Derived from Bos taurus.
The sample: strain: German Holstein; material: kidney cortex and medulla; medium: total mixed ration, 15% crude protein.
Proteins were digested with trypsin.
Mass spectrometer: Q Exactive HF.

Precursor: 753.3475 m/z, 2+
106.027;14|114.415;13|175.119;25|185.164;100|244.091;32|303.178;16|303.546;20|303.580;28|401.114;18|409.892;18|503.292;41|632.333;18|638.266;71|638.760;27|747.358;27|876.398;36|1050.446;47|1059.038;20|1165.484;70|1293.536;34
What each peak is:
175.12  y1
185.16  a2
244.09  QD internal
303.18  y2
503.29  y4
632.33  y5
638.27  y10-H2O^2
638.76  y10-NH3^2
747.36  y6
876.40  y7
1050.45  y8
1165.48  y9
1293.54  y10
Candidate: VIQDC[Propionamide]EDESIQR (confidence 99%)
Chemical formula: C60H100N18O25S
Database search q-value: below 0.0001
Protein match: Integrin alpha-1 (ITGA1, F1MMN6)
Protein's organism: Bos taurus
Precursor neutral mass: 1504.680 Da
Order taken from the database: V1-I2, S9-I10